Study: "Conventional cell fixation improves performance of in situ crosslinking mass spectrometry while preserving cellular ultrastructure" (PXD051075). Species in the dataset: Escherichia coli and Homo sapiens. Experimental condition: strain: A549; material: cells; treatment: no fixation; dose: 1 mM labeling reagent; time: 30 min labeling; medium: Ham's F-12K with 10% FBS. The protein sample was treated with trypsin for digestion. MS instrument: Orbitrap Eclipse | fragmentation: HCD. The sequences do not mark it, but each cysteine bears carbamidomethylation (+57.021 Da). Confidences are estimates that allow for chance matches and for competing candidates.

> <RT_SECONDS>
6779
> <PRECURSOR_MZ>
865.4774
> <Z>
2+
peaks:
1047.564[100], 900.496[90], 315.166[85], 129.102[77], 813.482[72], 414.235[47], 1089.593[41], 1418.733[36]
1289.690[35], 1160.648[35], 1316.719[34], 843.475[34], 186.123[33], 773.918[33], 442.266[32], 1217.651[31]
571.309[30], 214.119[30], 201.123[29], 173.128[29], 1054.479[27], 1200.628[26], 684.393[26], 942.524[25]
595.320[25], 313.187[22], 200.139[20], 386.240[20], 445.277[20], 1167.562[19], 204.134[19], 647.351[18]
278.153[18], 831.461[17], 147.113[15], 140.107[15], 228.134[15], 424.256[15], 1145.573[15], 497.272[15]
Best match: TVNVVQFEPSK[Propionyl]GAIGK (prob. 85%)
Mods: propionylation on K11
Formula: C78H128N20O24
Mass error: -0.5 ppm
Cleavages seen: 10 of 15
Organism: Homo sapiens
Stretches of unproven order: T1-V2, P9-K11, G12-I14
Assigned peaks:
129.102  y1-H2O
147.113  y1
173.128  a2
186.123  y2-H2O
201.123  b2
204.134  y2
313.187  int(VNV)
315.166  b3
386.240  a4
414.235  b4
445.277  y5
497.272  int(PSK[Propionyl]GA)
813.482  y8
942.524  y9
1089.593  y10
1200.628  y11-NH3
1217.651  y11
1316.719  y12